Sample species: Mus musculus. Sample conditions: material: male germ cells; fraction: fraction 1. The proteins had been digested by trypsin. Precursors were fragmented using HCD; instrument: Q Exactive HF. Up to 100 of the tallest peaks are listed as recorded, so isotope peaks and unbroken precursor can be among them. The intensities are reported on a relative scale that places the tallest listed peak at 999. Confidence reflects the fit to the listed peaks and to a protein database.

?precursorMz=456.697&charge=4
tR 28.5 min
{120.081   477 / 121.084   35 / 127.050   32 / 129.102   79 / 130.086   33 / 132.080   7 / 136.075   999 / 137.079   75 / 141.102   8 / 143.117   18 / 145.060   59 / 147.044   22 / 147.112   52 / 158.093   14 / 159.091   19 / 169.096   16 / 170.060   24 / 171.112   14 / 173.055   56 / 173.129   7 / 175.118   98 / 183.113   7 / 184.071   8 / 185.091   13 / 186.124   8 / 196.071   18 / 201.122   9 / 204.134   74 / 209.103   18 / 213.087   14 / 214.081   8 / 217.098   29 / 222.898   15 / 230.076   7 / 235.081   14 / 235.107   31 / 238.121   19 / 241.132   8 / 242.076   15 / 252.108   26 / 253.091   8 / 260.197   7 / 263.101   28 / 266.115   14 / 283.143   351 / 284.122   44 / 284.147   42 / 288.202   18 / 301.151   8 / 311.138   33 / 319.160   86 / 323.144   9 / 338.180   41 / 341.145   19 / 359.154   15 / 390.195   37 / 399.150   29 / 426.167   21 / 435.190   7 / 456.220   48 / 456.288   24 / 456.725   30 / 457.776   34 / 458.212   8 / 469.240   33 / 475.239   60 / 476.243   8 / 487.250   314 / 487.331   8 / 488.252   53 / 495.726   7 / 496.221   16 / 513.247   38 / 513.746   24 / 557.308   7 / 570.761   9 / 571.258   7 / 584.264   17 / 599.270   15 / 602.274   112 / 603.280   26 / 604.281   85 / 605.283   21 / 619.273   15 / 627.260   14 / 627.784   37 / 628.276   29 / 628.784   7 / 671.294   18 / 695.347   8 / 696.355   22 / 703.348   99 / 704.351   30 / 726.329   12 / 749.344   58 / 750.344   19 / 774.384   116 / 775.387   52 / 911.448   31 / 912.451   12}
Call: YFDGSGGN[Deamidated]NHAVEHYR
ID confidence: fairly high
Not ruled out: YFDGSGGNN[Deamidated]HAVEHYR, very low
Too few site-determining ions to place the modification firmly.
PTMs: deamidation on N8
Chemical formula: C79H106N24O27
Share of listed intensity explained: 65%
Backbone bonds with an ion: 14 of 15
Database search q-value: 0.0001
From protein: Ubiquitin carboxyl-terminal hydrolase 5 (Usp5, P56399)
Position in protein: 223-238
Organism: Mus musculus
What each peak is for the first candidate: 136.075 is immonium Y, 120.081 is immonium F, 283.143 is a2+, 774.384 is y6+, 703.348 is y5+, 175.118 is y1+, 604.281 is y4+, 137.079 is immonium Y iso1, 475.239 is y3+, 145.060 is internal GS, 173.055 is internal DG, 775.387 is y6+ iso1, 284.147 is a2+ iso1, 338.180 is y2+, 513.247 is y8++, 627.784 is y11++, 121.084 is immonium F iso1, 311.138 is b2+, 127.050 is internal GS-H2O, 911.448 is y7+, 235.107 is internal FD-CO, 704.351 is y5+ iso1, 263.101 is internal FD, 252.108 is internal NH, 513.746 is y8++ iso1, 426.167 is b3+, 605.283 is y4+ iso1, 238.121 is y3++, 671.294 is y12++, 143.117 is internal AV-CO, 209.103 is internal HA, 599.270 is y10++, 619.273 is y11-NH3++, 158.093 is y1-NH3+, 171.112 is internal AV, 912.451 is y7+ iso1, 570.761 is y9++, 323.144 is internal NHA, 476.243 is y3+ iso1, 230.076 is internal N[Deamidated]N, 571.258 is y9++ iso1